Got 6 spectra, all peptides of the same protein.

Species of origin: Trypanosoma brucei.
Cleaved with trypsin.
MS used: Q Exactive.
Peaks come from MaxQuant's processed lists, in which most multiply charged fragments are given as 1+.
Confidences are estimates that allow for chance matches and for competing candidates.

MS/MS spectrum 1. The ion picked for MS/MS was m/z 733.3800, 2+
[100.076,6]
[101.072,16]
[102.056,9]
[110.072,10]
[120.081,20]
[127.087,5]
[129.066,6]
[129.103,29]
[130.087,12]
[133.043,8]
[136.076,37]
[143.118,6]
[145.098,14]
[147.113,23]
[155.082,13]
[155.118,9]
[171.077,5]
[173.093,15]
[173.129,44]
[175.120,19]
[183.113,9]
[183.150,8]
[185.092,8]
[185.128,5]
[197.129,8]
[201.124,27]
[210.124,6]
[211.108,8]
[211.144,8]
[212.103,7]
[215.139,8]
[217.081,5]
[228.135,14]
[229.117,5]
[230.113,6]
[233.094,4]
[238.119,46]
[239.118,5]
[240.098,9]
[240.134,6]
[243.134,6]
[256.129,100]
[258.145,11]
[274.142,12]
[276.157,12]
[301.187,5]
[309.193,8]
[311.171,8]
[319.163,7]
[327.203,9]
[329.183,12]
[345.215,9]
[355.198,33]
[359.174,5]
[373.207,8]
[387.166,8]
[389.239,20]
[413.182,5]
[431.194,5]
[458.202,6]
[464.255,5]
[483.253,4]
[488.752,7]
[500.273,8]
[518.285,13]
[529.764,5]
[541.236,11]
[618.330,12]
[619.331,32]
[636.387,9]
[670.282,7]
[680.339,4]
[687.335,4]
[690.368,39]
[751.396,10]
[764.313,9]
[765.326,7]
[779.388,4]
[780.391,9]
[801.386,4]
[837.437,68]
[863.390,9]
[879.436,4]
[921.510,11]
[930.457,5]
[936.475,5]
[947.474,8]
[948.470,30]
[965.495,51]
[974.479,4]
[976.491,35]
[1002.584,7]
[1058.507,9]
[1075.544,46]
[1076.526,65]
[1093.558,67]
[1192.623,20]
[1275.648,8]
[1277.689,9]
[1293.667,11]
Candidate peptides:
1. ATTVQQFATELEK (prob. 0.99)
Marked peaks:
256.129 → b3-H2O
837.437 → y7
1093.558 → y9
1076.526 → y9-NH3
965.495 → y8
1075.544 → y9-H2O
173.129 → TV-CO internal
690.368 → y6
355.198 → b4-H2O
619.331 → y5
948.470 → b9
129.103 → y1-H2O
201.124 → TV internal
147.113 → y1
1192.623 → y10
120.081 → immonium F
389.239 → y3
101.072 → immonium Q
173.093 → b2
145.098 → a2
228.135 → VQ internal
155.082 → b2-H2O
518.285 → y4
130.087 → y1-NH3
276.157 → y2
329.183 → TVQ internal
274.142 → b3
258.145 → y2-H2O
1293.667 → y11
345.215 → a4
183.113 → TV-H2O internal
102.056 → immonium E
373.207 → b4
215.139 → EL-CO internal
1275.648 → y11-H2O
947.474 → y8-H2O
311.171 → TVQ-H2O internal
500.273 → y4-H2O
243.134 → EL internal
930.457 → b9-H2O
483.253 → y8++

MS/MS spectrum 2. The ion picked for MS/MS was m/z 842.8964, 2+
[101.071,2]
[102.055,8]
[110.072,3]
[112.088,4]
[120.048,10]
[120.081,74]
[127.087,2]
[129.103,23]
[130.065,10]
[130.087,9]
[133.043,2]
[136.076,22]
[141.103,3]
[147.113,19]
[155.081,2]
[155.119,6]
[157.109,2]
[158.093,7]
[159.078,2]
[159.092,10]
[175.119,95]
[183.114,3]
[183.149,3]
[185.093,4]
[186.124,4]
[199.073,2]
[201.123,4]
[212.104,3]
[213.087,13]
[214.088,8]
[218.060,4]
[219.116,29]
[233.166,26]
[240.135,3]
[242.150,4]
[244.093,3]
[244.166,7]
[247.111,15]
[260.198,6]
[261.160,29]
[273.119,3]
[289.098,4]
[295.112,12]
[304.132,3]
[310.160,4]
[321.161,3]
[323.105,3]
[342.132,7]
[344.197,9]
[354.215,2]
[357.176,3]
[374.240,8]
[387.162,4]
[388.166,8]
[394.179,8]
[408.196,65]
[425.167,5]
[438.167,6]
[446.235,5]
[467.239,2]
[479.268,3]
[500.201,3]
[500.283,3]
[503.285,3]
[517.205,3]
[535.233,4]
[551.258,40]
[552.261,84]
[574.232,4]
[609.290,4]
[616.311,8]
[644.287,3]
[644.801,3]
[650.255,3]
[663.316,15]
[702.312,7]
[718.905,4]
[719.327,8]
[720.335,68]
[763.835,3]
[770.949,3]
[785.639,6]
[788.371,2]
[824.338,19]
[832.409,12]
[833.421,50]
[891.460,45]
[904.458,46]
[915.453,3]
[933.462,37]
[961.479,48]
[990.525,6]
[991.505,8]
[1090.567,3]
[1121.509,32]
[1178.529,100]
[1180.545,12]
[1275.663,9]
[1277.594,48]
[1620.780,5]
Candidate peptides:
1. LFM[+15.9949]VGC[+57.0215]GALGC[+57.0215]ENIK (prob. 0.99)
Marked peaks:
1178.529 → y11
120.081 → immonium F
720.335 → y6
408.196 → b3
833.421 → y7
961.479 → y9
1277.594 → y12
904.458 → y8
1121.509 → y10
261.160 → b2
219.116 → M[+15.9949]V-CO internal
233.166 → a2
129.103 → y1-H2O
147.113 → y1
247.111 → M[+15.9949]V internal
663.316 → y5
295.112 → FM[+15.9949] internal
130.087 → y1-NH3
344.197 → b3-CH4SO
374.240 → y3
102.055 → immonium E
394.179 → FM[+15.9949]V internal
260.198 → y2
289.098 → C[+57.0215]GA internal
242.150 → GAL internal
218.060 → GC[+57.0215] internal
357.176 → ENI internal
304.132 → M[+15.9949]VG internal
503.285 → y4
244.093 → EN internal
517.205 → C[+57.0215]ENI internal
133.043 → immonium C(cam)

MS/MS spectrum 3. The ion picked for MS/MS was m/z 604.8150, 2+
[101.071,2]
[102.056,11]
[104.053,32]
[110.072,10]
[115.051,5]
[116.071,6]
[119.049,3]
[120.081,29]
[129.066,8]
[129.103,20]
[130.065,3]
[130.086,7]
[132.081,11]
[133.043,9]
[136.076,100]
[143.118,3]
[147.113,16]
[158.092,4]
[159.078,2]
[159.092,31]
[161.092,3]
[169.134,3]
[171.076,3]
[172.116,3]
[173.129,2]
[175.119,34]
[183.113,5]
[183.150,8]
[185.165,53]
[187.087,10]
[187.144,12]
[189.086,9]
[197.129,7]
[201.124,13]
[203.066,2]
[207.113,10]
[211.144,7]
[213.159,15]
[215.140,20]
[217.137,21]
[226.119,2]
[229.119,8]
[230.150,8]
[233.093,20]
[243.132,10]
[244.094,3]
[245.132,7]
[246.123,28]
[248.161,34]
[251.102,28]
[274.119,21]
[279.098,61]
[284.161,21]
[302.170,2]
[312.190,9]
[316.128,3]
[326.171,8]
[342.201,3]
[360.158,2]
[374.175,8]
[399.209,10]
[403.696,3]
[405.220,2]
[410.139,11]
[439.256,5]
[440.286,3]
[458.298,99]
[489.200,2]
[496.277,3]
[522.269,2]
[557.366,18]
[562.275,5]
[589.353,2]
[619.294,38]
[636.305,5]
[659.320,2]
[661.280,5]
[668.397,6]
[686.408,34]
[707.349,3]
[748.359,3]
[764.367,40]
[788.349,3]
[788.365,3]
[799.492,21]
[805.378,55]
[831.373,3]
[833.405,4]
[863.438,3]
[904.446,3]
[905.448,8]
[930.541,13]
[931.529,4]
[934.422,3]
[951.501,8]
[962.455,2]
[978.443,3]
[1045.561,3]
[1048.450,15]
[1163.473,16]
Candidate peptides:
1. YDMIEVPITK (prob. 0.99)
Marked peaks:
136.076 → immonium Y
458.298 → y4
279.098 → b2
248.161 → y2
686.408 → y6
104.053 → immonium M
251.102 → a2
799.492 → y7
129.103 → y1-H2O
557.366 → y5
147.113 → y1
930.541 → y8
410.139 → b3
102.056 → immonium E
312.190 → PIT internal
326.171 → EVP internal
230.150 → y2-H2O
374.175 → MIE internal
130.086 → y1-NH3
668.397 → y6-H2O
439.256 → IEVP internal
440.286 → y4-H2O
1045.561 → y9
342.201 → IEV internal
489.200 → DMIE internal
360.158 → DMI internal

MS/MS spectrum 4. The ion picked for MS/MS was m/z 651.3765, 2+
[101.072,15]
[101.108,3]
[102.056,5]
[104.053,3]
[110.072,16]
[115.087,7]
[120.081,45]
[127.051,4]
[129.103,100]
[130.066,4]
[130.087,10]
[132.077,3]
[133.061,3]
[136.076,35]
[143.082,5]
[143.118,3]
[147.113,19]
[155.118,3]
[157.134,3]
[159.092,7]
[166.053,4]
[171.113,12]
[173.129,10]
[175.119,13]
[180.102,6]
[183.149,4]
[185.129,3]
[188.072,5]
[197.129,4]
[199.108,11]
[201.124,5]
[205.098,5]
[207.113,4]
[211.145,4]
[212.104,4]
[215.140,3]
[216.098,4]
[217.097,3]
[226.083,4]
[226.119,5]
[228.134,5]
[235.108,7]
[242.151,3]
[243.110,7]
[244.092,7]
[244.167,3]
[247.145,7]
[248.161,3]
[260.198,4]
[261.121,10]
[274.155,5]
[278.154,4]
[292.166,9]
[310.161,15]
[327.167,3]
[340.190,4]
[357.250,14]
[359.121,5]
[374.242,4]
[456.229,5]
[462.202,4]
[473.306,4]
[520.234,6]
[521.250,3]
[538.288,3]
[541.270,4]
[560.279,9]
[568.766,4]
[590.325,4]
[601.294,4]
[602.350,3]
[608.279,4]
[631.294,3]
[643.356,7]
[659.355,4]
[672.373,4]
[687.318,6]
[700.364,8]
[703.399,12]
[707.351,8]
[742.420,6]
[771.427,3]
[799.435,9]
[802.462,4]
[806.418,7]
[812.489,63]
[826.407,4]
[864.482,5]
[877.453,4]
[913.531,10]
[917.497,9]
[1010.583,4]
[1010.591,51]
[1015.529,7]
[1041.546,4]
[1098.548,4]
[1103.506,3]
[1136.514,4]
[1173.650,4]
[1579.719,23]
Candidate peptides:
1. KYPTPLEVNIK (prob. 0.99)
Marked peaks:
129.103 → y1-H2O
812.489 → y7
1010.591 → y9
136.076 → immonium Y
147.113 → y1
130.087 → y1-NH3
913.531 → y8
292.166 → b2
274.155 → b2-H2O
102.056 → immonium E
374.242 → y3
260.198 → y2
1173.650 → y10
340.190 → PLE internal
473.306 → y4
538.288 → PTPLE internal
101.108 → a1
602.350 → y5

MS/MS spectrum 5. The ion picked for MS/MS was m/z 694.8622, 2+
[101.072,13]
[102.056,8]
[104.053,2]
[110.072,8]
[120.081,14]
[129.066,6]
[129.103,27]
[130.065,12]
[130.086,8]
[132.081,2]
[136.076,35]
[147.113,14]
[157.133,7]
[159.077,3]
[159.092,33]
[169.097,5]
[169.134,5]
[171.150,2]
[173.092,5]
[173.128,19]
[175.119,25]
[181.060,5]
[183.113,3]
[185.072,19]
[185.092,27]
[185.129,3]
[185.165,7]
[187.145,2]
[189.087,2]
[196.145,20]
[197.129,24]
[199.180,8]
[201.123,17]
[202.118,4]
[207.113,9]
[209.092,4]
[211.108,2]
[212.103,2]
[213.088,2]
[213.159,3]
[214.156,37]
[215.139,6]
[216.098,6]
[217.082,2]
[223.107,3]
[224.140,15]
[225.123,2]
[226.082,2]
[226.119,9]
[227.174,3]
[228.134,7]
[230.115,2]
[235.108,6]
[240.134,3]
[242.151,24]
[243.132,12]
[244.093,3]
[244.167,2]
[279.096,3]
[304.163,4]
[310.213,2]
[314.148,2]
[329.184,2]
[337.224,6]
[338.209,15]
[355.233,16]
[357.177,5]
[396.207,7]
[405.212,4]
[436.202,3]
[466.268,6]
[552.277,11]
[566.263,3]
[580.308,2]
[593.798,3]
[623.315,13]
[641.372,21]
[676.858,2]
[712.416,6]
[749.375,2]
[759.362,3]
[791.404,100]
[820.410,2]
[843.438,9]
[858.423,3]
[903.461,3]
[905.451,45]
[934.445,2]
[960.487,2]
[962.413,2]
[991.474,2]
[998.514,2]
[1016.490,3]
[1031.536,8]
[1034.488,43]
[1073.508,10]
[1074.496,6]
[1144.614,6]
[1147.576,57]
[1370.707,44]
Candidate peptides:
1. QLLENPAAFTER (prob. 0.99)
Marked peaks:
791.404 → y7
1147.576 → y10
905.451 → y8
1034.488 → y9
214.156 → a2
175.119 → y1
242.151 → b2
355.233 → b3
338.209 → b3-NH3
224.140 → b2-H2O
120.081 → immonium F
623.315 → y5
101.072 → a1
243.132 → LE internal
552.277 → y4
199.180 → LL-CO internal
102.056 → immonium E
396.207 → y7++
215.139 → LE-CO internal
337.224 → b3-H2O
216.098 → EN-CO internal
466.268 → b4-H2O
169.097 → PA internal
357.177 → LEN internal
405.212 → y3
304.163 → y2
240.134 → PAA internal
1016.490 → y9-H2O
244.093 → EN internal
227.174 → LL internal
212.103 → NP internal
225.123 → b2-NH3
226.082 → EN-H2O internal
580.308 → b5-H2O
820.410 → b8-NH3
749.375 → b7-NH3

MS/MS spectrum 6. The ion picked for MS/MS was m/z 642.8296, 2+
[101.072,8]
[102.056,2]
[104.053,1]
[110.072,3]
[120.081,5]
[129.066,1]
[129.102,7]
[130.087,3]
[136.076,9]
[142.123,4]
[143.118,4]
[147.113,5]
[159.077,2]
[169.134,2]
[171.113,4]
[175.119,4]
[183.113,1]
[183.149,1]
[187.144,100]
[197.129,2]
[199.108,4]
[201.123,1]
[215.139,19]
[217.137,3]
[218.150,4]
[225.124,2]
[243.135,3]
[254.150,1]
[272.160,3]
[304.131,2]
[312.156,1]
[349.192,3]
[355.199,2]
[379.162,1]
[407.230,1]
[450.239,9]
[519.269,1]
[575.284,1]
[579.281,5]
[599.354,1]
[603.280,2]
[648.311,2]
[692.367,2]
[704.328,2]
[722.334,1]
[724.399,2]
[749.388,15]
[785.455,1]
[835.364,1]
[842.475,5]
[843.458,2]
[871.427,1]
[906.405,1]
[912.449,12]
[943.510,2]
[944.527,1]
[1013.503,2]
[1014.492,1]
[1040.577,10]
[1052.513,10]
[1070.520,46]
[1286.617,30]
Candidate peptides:
1. TIGTYGLETMAK (prob. 0.99)
Marked peaks:
187.144 → a2
1070.520 → y10
215.139 → b2
749.388 → y7
912.449 → y8
1052.513 → y10-H2O
450.239 → y4
136.076 → immonium Y
129.102 → y1-H2O
579.281 → y5
147.113 → y1
218.150 → y2
171.113 → IG internal
143.118 → IG-CO internal
272.160 → b3
349.192 → y3
243.135 → LE internal
130.087 → y1-NH3
1013.503 → y9
159.077 → GT internal
692.367 → y6
304.131 → TMA internal
197.129 → b2-H2O
225.124 → LE-H2O internal
355.199 → b4-H2O
102.056 → immonium E
254.150 → b3-H2O
104.053 → immonium M
201.123 → y2-NH3
575.284 → b6-H2O
379.162 → GTYG internal

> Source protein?
Ubiquitin-like 1-activating enzyme E1A (Tb09.211.3610, Q38DE8).

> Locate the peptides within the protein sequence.
TIGTYGLETMAK (75-86), LFMVGCGALGCENIK (548-562), QLLENPAAFTER (743-754), KYPTPLEVNIK (839-849), YDMIEVPITK (1093-1102), ATTVQQFATELEK (1103-1115).

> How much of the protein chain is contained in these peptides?
6%, that is 73 of 1214 residues.